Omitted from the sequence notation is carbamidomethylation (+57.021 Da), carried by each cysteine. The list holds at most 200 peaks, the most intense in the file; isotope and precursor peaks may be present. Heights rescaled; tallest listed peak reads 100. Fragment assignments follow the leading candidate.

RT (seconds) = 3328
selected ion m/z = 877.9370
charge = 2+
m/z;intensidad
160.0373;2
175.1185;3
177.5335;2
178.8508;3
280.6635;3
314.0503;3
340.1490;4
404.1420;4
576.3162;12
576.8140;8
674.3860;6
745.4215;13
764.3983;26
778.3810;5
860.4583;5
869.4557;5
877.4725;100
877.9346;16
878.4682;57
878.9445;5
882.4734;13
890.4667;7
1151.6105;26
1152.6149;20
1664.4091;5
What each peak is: y1 +R (175.1185); y6 (674.3860); y7 +A (745.4215); y8 +H (882.4734); y11 +PTA (1151.6105); y11++ (576.3162); p++ (877.9346); int SSND (404.1420); y11++ isotope (576.8140); y11 isotope (1152.6149)
Best match: VTSSNDPTAHAEVSAIR
Confidence: strong
PTMs: none; Chemical formula: C72H119N23O28; Precursor error: -0.0 ppm; Intensity explained: 34%; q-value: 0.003; From protein: tRNA-specific adenosine deaminase (B9G79_17820, A0A1Z3NCU8); Residues: 43-59; Taxon: Bdellovibrio bacteriovorus; Precursor neutral mass: 1753.859 Da; Residues whose order the peaks leave open: V1-D6, P7-A9, E12-I16

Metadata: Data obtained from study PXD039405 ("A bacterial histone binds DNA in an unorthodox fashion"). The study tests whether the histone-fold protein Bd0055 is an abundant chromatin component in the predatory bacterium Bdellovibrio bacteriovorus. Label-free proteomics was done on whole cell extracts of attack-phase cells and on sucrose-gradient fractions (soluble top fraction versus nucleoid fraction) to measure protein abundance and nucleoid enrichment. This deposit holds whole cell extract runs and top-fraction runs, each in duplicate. The sample: organism: Bdellovibrio bacteriovorus; material: cells; extract: whole cell extract; method: Q Exactive, HCD, 120 min gradient. The protease used was trypsin. Fragmented by HCD.